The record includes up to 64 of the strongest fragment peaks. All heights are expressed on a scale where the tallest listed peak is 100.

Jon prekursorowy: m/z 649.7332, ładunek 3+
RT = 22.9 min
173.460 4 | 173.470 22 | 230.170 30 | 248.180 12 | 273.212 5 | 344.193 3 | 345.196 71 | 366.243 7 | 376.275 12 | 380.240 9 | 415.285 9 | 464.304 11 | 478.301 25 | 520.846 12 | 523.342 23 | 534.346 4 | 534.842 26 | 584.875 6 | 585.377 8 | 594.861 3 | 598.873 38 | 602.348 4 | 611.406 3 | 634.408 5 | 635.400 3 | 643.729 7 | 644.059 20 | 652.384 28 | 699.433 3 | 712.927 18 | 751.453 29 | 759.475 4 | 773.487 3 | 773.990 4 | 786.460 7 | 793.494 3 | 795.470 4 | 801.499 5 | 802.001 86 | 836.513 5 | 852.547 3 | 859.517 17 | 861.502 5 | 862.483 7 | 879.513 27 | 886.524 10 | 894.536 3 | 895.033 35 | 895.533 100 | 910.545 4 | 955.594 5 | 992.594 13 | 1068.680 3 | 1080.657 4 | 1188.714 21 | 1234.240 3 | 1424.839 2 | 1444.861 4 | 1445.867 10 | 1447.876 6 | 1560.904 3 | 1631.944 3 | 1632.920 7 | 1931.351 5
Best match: [+229.1629]-N[+0.9840]GK[+229.1629]PVIQVEFK[+229.1629], almost certain, 99%
Modifications: a TMT 6/10/11-plex tag on the N-terminus, deamidation on N1, a TMT 6/10/11-plex tag on K3 and a TMT 6/10/11-plex tag on K11
Chemical formula: C82[13C]12H154N17[15N]3O23
Error: -1.6 ppm
Cleavages seen: 9 of 10
Organism: Chaetomium thermophilum
Measured neutral mass: 1946.178 Da
Fragment annotation:
ion	m/z
y1 +K[+229.1629]	376.275
y2 +F	523.342
y3 +E	652.384
y4 +V	751.453
y5 +Q	879.513
y6 +I	992.594
y8 +PV	1188.714
y8++	594.861
y9++ +K[+229.1629]	773.487
y10++ +G	802.001
b1 +[+229.1629]-N[+0.9840]	345.196
b3 +GK[+229.1629]	759.475
b3++	380.240
b5 +PV	955.594
b5++	478.301
b6 +I	1068.680
b6++	534.842
b7++ +Q	598.873
b9 +VE	1424.839
b9++	712.927
b10++ +F	786.460
y5-H2O	861.502
y5-NH3	862.483
y10-NH3++	793.494
prec-H2O+++	643.729
prec-NH3+++	644.059
internal GK[+229.1629]	415.285
internal GK[+229.1629]PV	611.406
whole tag	230.170
y9++ M+1	773.990

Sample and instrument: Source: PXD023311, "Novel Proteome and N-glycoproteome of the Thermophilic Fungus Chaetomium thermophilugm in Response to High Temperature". Source species: Thermochaetoides thermophila. Sample details: strain: CGMCC 3.17990; material: mycelium; medium: CCM medium; time: 3 days growth; temperature: 30, 50 and 55 °C mixed in one TMT set; fraction: 10. The digest was prepared with trypsin. Instrument = Q Exactive Plus; fragmentation = HCD.